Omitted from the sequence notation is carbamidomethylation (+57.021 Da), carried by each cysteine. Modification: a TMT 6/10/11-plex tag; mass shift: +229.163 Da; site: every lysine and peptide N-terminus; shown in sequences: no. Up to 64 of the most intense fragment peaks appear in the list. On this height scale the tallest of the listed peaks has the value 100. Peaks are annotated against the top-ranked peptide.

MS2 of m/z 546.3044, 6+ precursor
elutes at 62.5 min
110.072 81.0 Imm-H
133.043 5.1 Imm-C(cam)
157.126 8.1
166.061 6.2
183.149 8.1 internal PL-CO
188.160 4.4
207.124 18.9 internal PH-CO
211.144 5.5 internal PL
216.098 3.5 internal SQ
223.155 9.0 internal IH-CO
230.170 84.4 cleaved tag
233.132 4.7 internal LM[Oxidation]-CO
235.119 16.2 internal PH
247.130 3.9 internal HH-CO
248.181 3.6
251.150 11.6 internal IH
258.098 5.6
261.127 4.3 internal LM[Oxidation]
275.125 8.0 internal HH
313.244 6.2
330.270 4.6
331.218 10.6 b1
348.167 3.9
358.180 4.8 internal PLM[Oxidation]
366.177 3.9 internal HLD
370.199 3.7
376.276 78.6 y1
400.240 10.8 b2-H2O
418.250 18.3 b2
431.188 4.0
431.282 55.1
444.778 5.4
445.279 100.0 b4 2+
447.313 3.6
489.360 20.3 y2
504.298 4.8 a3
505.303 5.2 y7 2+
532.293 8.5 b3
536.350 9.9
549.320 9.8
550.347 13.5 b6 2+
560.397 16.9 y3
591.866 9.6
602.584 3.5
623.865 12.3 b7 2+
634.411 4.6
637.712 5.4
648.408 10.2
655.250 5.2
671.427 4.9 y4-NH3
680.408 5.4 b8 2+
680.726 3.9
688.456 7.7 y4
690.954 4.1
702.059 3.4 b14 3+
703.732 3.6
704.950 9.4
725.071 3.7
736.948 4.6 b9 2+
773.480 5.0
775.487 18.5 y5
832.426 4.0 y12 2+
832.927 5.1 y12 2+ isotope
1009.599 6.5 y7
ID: TSNKPLM[Oxidation]IIHHLDECPHSQALK
Chance of being right: 99%
PTMs: oxidation on M7 | Error: +1.5 ppm | Share of listed intensity explained: 76% | Backbone bonds with an ion: 16 of 21 | From protein: Anterior gradient protein 2 homolog (AGR2, O95994) | Species: Homo sapiens | Neutral mass: 3271.783 Da

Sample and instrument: Organism of origin: Homo sapiens. Conditions of this sample: run type: fraction series; material: cells; fraction: 8. Digest: trypsin. Instrument: Q Exactive HF, HCD.